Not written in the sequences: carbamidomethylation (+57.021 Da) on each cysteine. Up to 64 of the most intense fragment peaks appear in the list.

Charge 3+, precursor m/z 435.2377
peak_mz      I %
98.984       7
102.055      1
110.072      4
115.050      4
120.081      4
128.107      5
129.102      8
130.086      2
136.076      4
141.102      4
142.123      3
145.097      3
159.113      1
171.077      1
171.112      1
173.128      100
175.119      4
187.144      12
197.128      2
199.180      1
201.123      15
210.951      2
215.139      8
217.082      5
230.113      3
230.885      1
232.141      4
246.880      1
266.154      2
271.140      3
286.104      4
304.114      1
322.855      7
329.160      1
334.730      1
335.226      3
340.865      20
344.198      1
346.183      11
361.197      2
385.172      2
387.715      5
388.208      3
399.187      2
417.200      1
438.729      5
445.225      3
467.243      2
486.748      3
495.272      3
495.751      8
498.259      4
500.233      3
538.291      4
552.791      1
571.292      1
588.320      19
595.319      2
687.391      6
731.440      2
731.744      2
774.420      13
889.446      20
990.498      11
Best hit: SIITDSVK[+114.0429]NGR
Est. probability: 99%
Alternatives: none
Molecular formula: C53H94N18O20; Backbone bonds with an ion: 9 of 10; Protein match: Importin-9 (Ipo9, Q91YE6); Protein's organism: Mus musculus; Neutral mass: 1302.691 Da; Residues the ladder does not order: S1-I2
Fragment matches: a2 = 173.128 | y1 = 175.119 | internal-IT-CO = 187.144 | internal-IT-H2O = 197.128 | b2 = 201.123 | internal-IT = 215.139 | internal-TD = 217.082 | y2 = 232.141 | internal-TDS-H2O = 286.104 | internal-TDS = 304.114 | y3-NH3 = 329.160 | y5++ = 344.198 | y3 = 346.183 | y6++ = 387.715 | internal-ITDS = 417.200 | y7++ = 445.225 | y8-H2O++ = 486.748 | y8++ = 495.751 | y4-NH3 = 571.292 | y4 = 588.320 | y5 = 687.391 | y6 = 774.420 | y7 = 889.446 | y8 = 990.498

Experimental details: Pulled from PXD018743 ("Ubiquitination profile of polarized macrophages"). The sample derives from Mus musculus. The sample: material: macrophages; treatment: lipopolysaccharide; extract: K-ε-GG ubiquitin remnant peptide enrichment. enzyme=trypsin. Acquired on Q Exactive with HCD.